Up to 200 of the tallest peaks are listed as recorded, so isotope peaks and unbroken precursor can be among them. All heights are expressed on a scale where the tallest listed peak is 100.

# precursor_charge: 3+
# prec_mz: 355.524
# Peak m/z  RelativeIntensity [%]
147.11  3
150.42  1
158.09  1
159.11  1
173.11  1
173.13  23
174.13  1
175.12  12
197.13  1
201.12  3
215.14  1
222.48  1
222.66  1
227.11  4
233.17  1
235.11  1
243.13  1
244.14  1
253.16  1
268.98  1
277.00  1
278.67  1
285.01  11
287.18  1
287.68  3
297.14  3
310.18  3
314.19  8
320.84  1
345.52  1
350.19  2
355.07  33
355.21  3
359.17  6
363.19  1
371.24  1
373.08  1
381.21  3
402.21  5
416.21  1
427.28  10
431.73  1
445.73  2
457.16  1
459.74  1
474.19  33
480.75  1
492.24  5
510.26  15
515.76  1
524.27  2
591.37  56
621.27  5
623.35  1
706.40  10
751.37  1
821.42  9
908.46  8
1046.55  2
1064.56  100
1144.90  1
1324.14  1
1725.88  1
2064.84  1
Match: SRDDFLRR (99%)
Modified residues: none
Chemical formula: C44H73N17O14
Share of listed intensity explained: 65%
Taxon: Verticillium dahliae
Observed mass: 1063.550 Da
Assigned peaks:
158.09 → y(1)-NH3
175.12 → y(1)
222.66 → y(3) 2+
227.11 → b(2)-NH3
244.14 → b(2)
287.68 → y(4)-NH3 2+
314.19 → y(2)-NH3
359.17 → b(3)
402.21 → y(6)-H2O 2+
427.28 → y(3)-NH3
445.73 → b(7) 2+
457.16 → b(4)-NH3
474.19 → b(4)
480.75 → y(7)-NH3 2+
591.37 → y(4)
621.27 → b(5)
706.40 → y(5)
821.42 → y(6)
1064.56 → precursor

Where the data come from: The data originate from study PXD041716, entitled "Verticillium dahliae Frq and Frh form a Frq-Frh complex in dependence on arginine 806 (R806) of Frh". The analysed material came from Verticillium dahliae JR2. The sample: strain: JR2; material: mycelium; medium: simulated xylem medium; time: 2 days; extract: GFP pull-down eluate. The protein sample was treated with trypsin for digestion. The instrument was Q Exactive HF. Processing: isotope clusters collapsed and converted to charge 1; other peaks left as measured.